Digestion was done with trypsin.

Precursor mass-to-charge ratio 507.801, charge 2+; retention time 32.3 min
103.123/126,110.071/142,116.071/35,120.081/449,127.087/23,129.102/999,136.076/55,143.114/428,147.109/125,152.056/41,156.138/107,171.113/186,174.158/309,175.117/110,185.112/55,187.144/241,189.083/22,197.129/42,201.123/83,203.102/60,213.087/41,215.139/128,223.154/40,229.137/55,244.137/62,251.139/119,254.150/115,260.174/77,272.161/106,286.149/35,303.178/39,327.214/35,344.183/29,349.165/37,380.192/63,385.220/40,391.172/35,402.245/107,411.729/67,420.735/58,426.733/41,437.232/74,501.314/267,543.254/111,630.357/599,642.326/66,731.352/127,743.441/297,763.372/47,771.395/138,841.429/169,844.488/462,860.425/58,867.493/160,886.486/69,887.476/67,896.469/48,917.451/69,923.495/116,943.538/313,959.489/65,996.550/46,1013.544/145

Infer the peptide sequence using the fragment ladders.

Precursor (2+) at m/z 507.801: neutral mass 1013.587 Da.

y ladder as read from the C-terminus, with water plus a proton (19.018) as the base:
y1 175.117: +156.099 = R
y2 303.178: +128.061 = Q
y3 402.245: +99.067 = V
y4 501.314: +99.069 = V
y5 630.357: +129.043 = E
y6 743.441: +113.084 = L/I
y7 844.488: +101.047 = T
MH+ - last y ion: 170.11 = a gap that may be A + V, or G + L/I (this step gives no order)

From a start of one proton (1.007), the b ions read from the N-terminal end:
b2 171.113: +170.106 = a gap that may be A + V, or G + L/I (this step gives no order)
b3 272.161: +101.048 = T

What the steps support is [170.106]TLEVVQR; they leave the rest open. Each L may be isoleucine.

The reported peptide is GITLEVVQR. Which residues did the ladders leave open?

- GI: calculated 170.106, observed 170.106
Calculated mass 1013.587 Da; observed 1013.587 Da.

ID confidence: 0.99
Explained peaks: 171.113 (b2); 175.117 (y1); 254.150 (b3-H2O); 272.161 (b3); 286.149 (y2-NH3); 303.178 (y2); 344.183 (internal TLE); 385.220 (y3-NH3); 402.245 (y3); 501.314 (y4); 630.357 (y5); 743.441 (y6); 844.488 (y7)